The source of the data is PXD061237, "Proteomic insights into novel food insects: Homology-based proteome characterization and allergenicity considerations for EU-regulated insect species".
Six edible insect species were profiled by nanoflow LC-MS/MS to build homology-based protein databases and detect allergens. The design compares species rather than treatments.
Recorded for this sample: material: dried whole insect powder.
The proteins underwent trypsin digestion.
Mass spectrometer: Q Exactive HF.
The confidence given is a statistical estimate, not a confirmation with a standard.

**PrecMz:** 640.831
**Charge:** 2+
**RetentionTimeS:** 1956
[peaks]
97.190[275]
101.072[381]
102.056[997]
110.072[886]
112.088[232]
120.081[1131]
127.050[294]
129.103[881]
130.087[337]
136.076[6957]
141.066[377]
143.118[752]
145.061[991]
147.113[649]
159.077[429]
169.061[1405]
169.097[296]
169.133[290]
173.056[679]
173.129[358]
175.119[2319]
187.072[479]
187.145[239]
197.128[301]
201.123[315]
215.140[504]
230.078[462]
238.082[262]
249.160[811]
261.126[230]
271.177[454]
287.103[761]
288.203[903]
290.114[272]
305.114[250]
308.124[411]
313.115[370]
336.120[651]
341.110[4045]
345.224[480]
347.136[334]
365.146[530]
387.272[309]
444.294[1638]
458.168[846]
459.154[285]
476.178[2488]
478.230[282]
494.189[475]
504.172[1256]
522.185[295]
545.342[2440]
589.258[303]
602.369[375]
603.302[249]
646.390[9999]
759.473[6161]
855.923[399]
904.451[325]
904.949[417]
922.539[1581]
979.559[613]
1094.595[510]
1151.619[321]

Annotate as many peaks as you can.
175.12: y1, 288.20: y2, 387.27: y3, 444.29: y4, 545.34: y5, 646.39: y6, 759.47: y7, 922.54: y8, 979.56: y9, 1094.60: y10, 187.07: b2, 522.19: b5, 271.18: y2-NH3, 169.06: b2-H2O, 341.11: b4-H2O, 504.17: b5-H2O, 102.06: a1, 159.08: a2, 494.19: a5, 145.06: internal GN[Deamidated]-CO, 173.06: internal GN[Deamidated], 187.15: internal IT-CO, 197.13: internal IT-H2O, 215.14: internal IT, 230.08: internal GN[Deamidated]G, 336.12: internal N[Deamidated]GY, 112.09: imm(R-NH3), 136.08: imm(Y)

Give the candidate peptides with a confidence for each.
EGN[Deamidated]GYITTGVLR
Assignment confidence: almost certain, 99%

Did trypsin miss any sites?
Count: 0.

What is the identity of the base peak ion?
m/z 646.390 is labelled y6, which refers to the last 6 residues (TTGVLR), charge 1+.